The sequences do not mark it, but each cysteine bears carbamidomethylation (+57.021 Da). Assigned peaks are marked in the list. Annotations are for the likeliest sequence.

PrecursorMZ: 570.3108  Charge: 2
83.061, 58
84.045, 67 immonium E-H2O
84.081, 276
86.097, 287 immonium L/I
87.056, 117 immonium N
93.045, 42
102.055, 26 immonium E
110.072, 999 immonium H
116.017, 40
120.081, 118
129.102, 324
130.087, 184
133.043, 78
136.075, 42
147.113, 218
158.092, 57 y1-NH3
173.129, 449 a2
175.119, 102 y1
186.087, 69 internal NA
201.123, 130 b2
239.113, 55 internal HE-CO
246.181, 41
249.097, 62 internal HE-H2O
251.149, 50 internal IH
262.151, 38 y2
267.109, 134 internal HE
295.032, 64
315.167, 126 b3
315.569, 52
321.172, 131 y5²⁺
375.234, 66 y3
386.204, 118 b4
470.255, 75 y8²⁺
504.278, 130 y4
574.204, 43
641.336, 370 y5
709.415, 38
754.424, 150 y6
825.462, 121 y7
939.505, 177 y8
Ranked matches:
- SLNAIHEISR (99%)
Precursor error: -2.1 ppm; Bonds covered: 8 of 9; From protein: Fibrinogen C-terminal domain-containing protein (DPMN_145211, A0A9D4J139); Location: 240-249; Precursor neutral mass: 1138.607 Da; Cleavage: one end was not made by the enzyme

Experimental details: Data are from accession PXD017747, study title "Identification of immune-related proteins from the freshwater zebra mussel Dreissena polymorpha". Sample species: Dreissena polymorpha. Hemolymph centrifuged into hemocytes (Tri-reagent extraction) and plasma (acetone precipitation); short SDS-PAGE migration, single band, trypsin digestion; nanoLC C18 90 min gradient, Q Exactive HF data-dependent Top20, spectral counting. Enzyme: trypsin. Recorded on Q Exactive HF.